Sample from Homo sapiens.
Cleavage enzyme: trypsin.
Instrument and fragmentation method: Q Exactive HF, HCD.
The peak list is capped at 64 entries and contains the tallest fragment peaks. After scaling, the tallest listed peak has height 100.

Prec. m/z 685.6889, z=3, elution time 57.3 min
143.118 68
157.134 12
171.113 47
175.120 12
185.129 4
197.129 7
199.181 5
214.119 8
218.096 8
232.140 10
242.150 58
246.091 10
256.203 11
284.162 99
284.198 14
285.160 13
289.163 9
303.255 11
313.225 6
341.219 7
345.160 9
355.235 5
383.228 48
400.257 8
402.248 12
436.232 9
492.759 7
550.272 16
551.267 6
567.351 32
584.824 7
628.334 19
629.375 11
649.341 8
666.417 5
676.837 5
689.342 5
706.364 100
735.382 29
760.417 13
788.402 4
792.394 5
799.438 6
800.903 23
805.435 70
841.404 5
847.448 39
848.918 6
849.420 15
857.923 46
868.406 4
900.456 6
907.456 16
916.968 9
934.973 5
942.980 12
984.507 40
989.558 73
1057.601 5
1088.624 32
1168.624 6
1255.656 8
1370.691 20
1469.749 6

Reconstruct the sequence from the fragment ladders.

With a charge of 3+, the precursor at m/z 685.6889 amounts to 2054.045 Da as a neutral molecule.

y fragments, read from the C-terminus, starting with one water and one proton (19.018):
y1 175.120: +156.102 = R
y2 289.163: +114.043 = N
y3 402.248: +113.085 = L/I
y5 629.375: +227.127 = a gap (could be A + R, or L/I + N, or Q + V, in either order)
y6 760.417: +131.042 = M
y7 847.448: +87.031 = S
y8 984.507: +137.059 = H
y? 1168.624: +184.117 = a gap (could be A + L/I, in either order)
y? 1255.656: +87.032 = S
y? 1370.691: +115.035 = D
y? 1469.749: +99.058 = V
How far from the last y ion to MH+? 585.30 = a gap, not read here

For the b series, read from the N-terminus and start from a proton (1.007):
b2 171.113: +170.106 = a gap (could be A + V, or G + L/I, in either order)
b3 242.150: +71.037 = A
b4 341.219: +99.069 = V

Between the cleavages of b 341.219 and y 1469.749, by the precursor mass: 245.09 = a gap (could be M + N, in either order)

That gives <170.106>AV<245.09>VDS<184.117>HSM<227.127>LNR; these steps do not settle the rest. Leu and Ile weigh the same, so both are written L.

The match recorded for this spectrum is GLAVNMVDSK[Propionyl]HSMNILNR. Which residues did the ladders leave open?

170.106 = GL (calculated 170.106)
245.09 = NM (calculated 245.083)
184.117 = K[Propionyl] (calculated 184.121)
227.127 = NI (calculated 227.127)
Calculated mass 2054.040 Da; observed 2054.045 Da.

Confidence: 90%
Fragment ions: 143.118: a2; 157.134: internal-LA-CO; 171.113: b2; 175.120: y1; 185.129: internal-LA; 214.119: internal-VN; 218.096: internal-NM-CO; 242.150: b3; 246.091: internal-NM; 284.198: internal-LAV; 289.163: y2; 313.225: a4; 341.219: b4; 345.160: internal-VNM; 402.248: y3; 492.759: y8^2; 584.824: y9^2; 628.334: y10^2; 629.375: y5; 676.837: y11-H2O^2; 735.382: y12^2; 760.417: y6; 792.394: y13-NH3^2; 800.903: y13^2; 847.448: y7; 848.918: y14-H2O^2; 857.923: y14^2; 907.456: y15^2; 942.980: y16^2; 984.507: y8; 1168.624: y9; 1255.656: y10; 1370.691: y11; 1469.749: y12